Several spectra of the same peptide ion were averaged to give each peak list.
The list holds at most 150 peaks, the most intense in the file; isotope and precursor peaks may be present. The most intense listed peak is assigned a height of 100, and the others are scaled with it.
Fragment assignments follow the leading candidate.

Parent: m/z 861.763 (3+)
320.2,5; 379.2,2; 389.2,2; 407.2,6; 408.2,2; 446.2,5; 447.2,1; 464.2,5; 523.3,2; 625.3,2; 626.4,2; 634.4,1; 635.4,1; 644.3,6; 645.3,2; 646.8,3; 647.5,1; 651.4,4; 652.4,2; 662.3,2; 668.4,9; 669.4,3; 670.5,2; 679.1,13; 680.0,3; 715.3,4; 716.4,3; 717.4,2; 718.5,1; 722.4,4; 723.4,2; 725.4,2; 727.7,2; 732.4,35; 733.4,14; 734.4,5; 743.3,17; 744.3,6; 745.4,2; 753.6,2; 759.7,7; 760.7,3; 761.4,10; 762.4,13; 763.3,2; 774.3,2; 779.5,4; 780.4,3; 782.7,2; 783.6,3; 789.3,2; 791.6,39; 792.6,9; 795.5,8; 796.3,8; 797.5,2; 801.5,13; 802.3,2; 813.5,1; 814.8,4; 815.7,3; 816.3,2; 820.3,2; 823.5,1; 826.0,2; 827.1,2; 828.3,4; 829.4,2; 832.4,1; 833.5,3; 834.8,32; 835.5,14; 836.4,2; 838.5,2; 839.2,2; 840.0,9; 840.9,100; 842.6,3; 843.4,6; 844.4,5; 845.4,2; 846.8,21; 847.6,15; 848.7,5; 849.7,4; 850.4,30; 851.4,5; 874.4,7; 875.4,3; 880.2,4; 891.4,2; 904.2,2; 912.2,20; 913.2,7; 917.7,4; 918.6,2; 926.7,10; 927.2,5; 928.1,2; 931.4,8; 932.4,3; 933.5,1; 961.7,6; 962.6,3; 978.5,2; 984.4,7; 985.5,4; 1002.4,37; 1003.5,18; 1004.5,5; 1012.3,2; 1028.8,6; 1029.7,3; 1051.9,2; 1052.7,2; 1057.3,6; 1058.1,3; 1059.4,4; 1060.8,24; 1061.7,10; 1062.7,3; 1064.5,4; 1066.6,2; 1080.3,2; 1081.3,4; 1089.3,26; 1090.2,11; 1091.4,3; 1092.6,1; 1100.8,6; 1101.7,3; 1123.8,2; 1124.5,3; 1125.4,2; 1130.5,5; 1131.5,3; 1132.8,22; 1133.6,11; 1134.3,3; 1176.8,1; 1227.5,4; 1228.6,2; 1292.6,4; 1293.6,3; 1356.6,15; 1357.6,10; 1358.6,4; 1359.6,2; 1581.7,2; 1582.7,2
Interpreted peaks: 320.2 (b(3)), 407.2 (b(4)), 408.2 (b(4)+i), 446.2 (b(5)-H2O), 447.2 (b(5)-H2O+i), 464.2 (b(5)), 662.3 (b(7)), 679.1 (y(12)²⁺), 732.4 (y(6)), 733.4 (y(6)+i), 743.3 (b(8)-H2O or y(13)²⁺), 761.4 (b(8)), 791.6 (y(14)²⁺), 801.5 (y(22)³⁺), 874.4 (b(9)), 875.4 (b(9)+i), 912.2 (y(16)²⁺), 926.7 (b(18)²⁺), 931.4 (y(8)), 932.4 (y(8)+i), 961.7 (y(17)²⁺), 1002.4 (b(10)), 1003.5 (b(10)+i), 1059.4 (y(9)), 1060.8 (y(19)²⁺), 1089.3 (y(20)²⁺), 1130.5 (y(10)), 1131.5 (y(10)+i), 1132.8 (y(21)²⁺), 1356.6 (y(12)), 1357.6 (y(12)+i)
Peptide: Q(pyro)AHSGPTVLQPKPEAQAQPQM(ox)QGR 99%
PTMs: cyclisation to pyroglutamate on Q1 and oxidation on M21
Elemental formula: C109H175N35O36S
Bond coverage: 13 of 23
Protein's organism: Rattus norvegicus

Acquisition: The specimen is from Rattus norvegicus. The data were collected using CID fragmentation. Fragment tolerance: 0.5 m/z.